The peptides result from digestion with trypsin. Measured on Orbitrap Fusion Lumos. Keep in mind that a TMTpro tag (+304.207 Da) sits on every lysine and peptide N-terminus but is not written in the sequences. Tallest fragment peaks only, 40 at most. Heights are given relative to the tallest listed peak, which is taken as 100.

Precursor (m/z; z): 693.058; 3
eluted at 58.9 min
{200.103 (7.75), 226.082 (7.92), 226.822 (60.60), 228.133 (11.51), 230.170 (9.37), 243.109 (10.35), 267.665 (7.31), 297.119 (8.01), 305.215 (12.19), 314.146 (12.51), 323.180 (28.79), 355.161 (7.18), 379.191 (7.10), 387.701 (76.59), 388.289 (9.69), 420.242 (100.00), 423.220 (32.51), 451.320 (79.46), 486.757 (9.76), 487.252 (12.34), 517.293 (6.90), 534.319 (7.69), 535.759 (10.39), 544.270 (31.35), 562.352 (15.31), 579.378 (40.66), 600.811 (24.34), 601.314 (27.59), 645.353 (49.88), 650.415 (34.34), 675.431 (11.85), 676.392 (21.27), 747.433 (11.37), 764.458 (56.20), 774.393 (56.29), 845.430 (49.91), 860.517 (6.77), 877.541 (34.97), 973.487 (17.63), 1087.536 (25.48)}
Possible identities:
1. DPQEAQNIINAQK, probability 99%
Elemental formula: C77[13C]14H151N21[15N]4O29 | Monoisotopic mass: 2076.1461 Da | Explained intensity: 62% | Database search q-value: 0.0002 | Residues the ladder does not order: none
Fragment matches:
{200.103 (7.75) "int(AQ)", 226.082 (7.92) "unknown", 226.822 (60.60) "unknown", 228.133 (11.51) "int(NI)", 230.170 (9.37) "unknown", 243.109 (10.35) "int(QN)", 267.665 (7.31) "unknown", 297.119 (8.01) "unknown", 305.215 (12.19) "intact tag", 314.146 (12.51) "int(AQN)", 323.180 (28.79) "unknown", 355.161 (7.18) "int(PQE)", 379.191 (7.10) "unknown", 387.701 (76.59) "unknown", 388.289 (9.69) "unknown", 420.242 (100.00) "b_1", 423.220 (32.51) "unknown", 451.320 (79.46) "y_1", 486.757 (9.76) "unknown", 487.252 (12.34) "unknown", 517.293 (6.90) "b_2", 534.319 (7.69) "unknown", 535.759 (10.39) "unknown", 544.270 (31.35) "unknown", 562.352 (15.31) "y_2-NH3", 579.378 (40.66) "y_2", 600.811 (24.34) "unknown", 601.314 (27.59) "unknown", 645.353 (49.88) "b_3", 650.415 (34.34) "y_3", 675.431 (11.85) "unknown", 676.392 (21.27) "unknown", 747.433 (11.37) "y_4-NH3", 764.458 (56.20) "y_4", 774.393 (56.29) "b_4", 845.430 (49.91) "b_5", 860.517 (6.77) "y_5-NH3", 877.541 (34.97) "y_5", 973.487 (17.63) "b_6", 1087.536 (25.48) "b_7"}